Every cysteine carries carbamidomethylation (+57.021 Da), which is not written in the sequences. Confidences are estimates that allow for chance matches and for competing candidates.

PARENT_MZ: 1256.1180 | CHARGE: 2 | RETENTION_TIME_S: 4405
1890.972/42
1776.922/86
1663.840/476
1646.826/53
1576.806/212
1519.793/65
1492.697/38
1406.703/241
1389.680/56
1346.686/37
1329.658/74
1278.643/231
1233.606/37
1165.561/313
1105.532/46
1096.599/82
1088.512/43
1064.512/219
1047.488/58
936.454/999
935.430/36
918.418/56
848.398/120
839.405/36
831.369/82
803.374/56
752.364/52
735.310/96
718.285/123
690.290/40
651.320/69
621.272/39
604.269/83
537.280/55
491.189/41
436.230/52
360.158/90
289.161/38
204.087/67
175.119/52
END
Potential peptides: {"MLDFNNISGLQLTQPSTNTFNR": "almost certain"}
Modified residues: none; Elemental formula: C108H171N31O36S; Precursor error: -0.4 ppm; Intensity explained: 90%; Backbone bonds with an ion: 18 of 21; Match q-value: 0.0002; Protein's organism: Psylliodes chrysocephalus
Explained peaks: 936.454 [y8]; 1663.840 [y15]; 1165.561 [y10]; 1406.703 [y12]; 1278.643 [y11]; 1064.512 [y9]; 1576.806 [y14]; 718.285 [b6-NH3]; 848.398 [b7]; 735.310 [b6]; 360.158 [b3]; 1776.922 [y16]; 831.369 [b7-NH3]; 1329.658 [b12-NH3]; 651.320 [y5]; 1519.793 [y13]; 1047.488 [y9-NH3]; 1389.680 [y12-NH3]; 537.280 [y4]; 1646.826 [y15-NH3]; 752.364 [y6]; 175.119 [y1]; 436.230 [y3]; 1105.532 [b10]; 1088.512 [b10-NH3]; 1890.972 [y17]; 491.189 [int. DFNN]; 621.272 [b5]; 289.161 [y2]; 1346.686 [b12]; 935.430 [b8]; 839.405 [y7]

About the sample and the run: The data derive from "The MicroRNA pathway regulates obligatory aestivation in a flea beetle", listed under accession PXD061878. This sample is of Psylliodes chrysocephalus origin. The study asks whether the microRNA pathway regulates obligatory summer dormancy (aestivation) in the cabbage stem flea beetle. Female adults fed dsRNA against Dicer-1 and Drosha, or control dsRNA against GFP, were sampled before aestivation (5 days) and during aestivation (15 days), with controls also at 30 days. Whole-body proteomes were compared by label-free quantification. Recorded for this sample: material: whole body, adult females (pool of 4). Peptides were generated by digestion with trypsin. Fragmentation was carried out by HCD, with Q Exactive as the instrument.